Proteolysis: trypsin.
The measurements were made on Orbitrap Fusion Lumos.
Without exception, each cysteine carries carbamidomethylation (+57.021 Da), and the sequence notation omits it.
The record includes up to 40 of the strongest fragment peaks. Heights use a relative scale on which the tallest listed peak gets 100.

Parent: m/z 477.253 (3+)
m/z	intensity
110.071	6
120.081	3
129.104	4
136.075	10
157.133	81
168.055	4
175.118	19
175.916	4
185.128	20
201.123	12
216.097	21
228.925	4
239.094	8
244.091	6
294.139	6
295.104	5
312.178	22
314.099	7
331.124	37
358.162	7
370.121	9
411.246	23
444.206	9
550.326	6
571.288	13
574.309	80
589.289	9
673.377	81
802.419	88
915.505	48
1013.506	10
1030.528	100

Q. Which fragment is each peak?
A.
| m/z | ion |
|---|---|
| 110.07 | immonium H |
| 136.08 | immonium Y |
| 157.13 | a2 |
| 175.12 | y1 |
| 185.13 | b2 |
| 201.12 | int LS |
| 216.10 | int SQ |
| 244.09 | int QD |
| 312.18 | y2 |
| 331.12 | int SQD |
| 358.16 | int DLE |
| 411.25 | y3 |
| 444.21 | int LSQD |
| 571.29 | y9-17(2+) |
| 574.31 | y4 |
| 673.38 | y5 |
| 802.42 | y6 |
| 915.51 | y7 |
| 1013.51 | y8-17 |
| 1030.53 | y8 |

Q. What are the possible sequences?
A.
#1 ALSQDLEVYVHR [99%]

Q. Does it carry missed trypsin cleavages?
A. None were missed.

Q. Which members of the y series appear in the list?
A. y1, y2, y3, y4, y5, y6, y7 and y8.

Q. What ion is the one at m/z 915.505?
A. At m/z 915.505 the ion is y7, which denotes the last 7 residues (LEVYVHR), charge 1+.

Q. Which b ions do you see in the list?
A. b2.